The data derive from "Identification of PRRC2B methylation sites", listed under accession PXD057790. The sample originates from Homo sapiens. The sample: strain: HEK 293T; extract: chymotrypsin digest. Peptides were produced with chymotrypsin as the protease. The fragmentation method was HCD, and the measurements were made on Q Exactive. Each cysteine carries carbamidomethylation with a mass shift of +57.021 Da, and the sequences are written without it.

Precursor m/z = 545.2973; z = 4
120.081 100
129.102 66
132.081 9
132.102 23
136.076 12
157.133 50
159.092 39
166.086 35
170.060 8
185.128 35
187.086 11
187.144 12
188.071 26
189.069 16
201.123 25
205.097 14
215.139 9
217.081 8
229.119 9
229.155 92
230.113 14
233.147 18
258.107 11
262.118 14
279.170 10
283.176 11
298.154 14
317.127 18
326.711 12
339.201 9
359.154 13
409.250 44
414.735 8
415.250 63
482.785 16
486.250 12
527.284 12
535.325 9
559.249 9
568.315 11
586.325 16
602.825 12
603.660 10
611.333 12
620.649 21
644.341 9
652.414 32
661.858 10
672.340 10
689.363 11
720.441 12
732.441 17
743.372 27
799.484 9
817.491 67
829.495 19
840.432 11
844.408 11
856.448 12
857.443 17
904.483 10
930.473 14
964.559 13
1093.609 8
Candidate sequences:
1. LAWKEDITQEFPGKGKALF 99%
Modifications: none
Chemical formula: C103H156N24O28
Calculated monoisotopic mass: 2177.1521 Da
Error: +3.7 ppm
Intensity explained: 50%
Backbone bonds with an ion: 13 of 18
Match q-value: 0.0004
Neutral mass: 2177.160 Da
Residues the ladder does not order: L1-A2, E5-D6, G13-K14, G15-A17
Identified fragments:
120.081 100 immonium F
129.102 66 ?
132.081 9 ?
132.102 23 ?
136.076 12 ?
157.133 50 a2
159.092 39 immonium W
166.086 35 y1
170.060 8 ?
185.128 35 b2
187.086 11 ?
187.144 12 int. IT-CO
188.071 26 ?
189.069 16 ?
201.123 25 int. DI-CO
205.097 14 ?
215.139 9 int. IT
217.081 8 ?
229.119 9 int. DI
229.155 92 ?
230.113 14 int. TQ
233.147 18 ?
258.107 11 int. QE
262.118 14 ?
279.170 10 y2
283.176 11 int. PGK
298.154 14 ?
317.127 18 ?
326.711 12 ?
339.201 9 ?
359.154 13 int. TQE
409.250 44 y8(2+)
414.735 8 ?
415.250 63 ?
482.785 16 y9(2+)
486.250 12 ?
527.284 12 ?
535.325 9 y5
559.249 9 int. WKED
568.315 11 ?
586.325 16 ?
602.825 12 y11-NH3(2+)
603.660 10 ?
611.333 12 y11(2+)
620.649 21 ?
644.341 9 ?
652.414 32 ?
661.858 10 y12(2+)
672.340 10 b11-H2O(2+)
689.363 11 ?
720.441 12 y7
732.441 17 ?
743.372 27 b6
799.484 9 ?
817.491 67 y8
829.495 19 ?
840.432 11 y15(2+)
844.408 11 ?
856.448 12 b7
857.443 17 ?
904.483 10 y16(2+)
930.473 14 ?
964.559 13 y9
1093.609 8 y10